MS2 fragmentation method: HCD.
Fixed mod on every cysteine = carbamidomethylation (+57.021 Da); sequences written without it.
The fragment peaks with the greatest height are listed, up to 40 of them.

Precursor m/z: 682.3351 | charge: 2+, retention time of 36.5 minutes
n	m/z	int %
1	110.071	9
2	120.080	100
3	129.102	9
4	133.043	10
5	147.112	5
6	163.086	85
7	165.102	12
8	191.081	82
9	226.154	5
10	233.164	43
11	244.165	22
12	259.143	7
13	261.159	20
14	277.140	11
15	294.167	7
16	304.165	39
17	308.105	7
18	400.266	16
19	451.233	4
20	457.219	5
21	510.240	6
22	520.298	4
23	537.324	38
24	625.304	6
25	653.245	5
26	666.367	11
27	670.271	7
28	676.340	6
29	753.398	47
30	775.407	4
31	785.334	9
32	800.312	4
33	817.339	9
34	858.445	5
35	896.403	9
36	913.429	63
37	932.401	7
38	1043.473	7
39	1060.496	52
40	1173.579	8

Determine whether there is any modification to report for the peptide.
Yes: carbamylation on the N-terminus.

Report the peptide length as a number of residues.
Peptide length = 10 residues.

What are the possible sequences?
#1 (+43.01)-FLFCSEHRPK: 0.99

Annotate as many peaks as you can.
120.080 (F immonium); 163.086 (a1); 191.081 (b1); 913.429 (y7); 1060.496 (y8); 753.398 (y6); 233.164 (LF-28 internal); 304.165 (b2); 537.324 (y4); 244.165 (y2); 261.159 (LF internal); 400.266 (y3); 666.367 (y5); 133.043 (C(cam) immonium); 129.102 (y1-18); 896.403 (y7-17); 110.071 (H immonium); 1173.579 (y9); 294.167 (HR internal); 1043.473 (y8-17); 308.105 (FC internal); 510.240 (SEHR internal); 457.219 (y7^2); 147.112 (y1); 226.154 (y2-18); 520.298 (y4-17); 451.233 (b3)

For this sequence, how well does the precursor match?
The m/z should be 682.3324 in theory, so the error is +3.9 ppm.

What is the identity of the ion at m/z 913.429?
For m/z 913.429, the assignment is y7: the last 7 residues (CSEHRPK), charge 1+.

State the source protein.
High mobility group protein B2 (HMGB2, P26583), residues 103 to 112.